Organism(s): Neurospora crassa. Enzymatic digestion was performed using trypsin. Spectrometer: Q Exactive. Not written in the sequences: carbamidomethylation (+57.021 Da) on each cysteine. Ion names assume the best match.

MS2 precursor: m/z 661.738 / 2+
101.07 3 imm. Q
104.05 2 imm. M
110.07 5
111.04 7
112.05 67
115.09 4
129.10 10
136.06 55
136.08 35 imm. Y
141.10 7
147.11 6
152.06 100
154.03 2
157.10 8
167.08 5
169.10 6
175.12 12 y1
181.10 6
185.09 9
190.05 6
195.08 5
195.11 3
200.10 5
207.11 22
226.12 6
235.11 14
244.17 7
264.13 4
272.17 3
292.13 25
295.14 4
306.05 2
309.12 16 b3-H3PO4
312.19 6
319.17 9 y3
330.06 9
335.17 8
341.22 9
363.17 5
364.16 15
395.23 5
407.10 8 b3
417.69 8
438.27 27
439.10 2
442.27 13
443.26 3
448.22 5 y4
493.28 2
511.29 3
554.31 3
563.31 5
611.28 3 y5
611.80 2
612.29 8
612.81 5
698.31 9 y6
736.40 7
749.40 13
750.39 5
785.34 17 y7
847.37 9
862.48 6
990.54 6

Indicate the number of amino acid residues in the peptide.
Number of residues: 11.

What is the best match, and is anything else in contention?
(pyro)-QNT(ph)MSSYEGSR 99%

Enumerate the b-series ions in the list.
b3.

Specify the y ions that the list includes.
y1, y3, y4, y5, y6 and y7.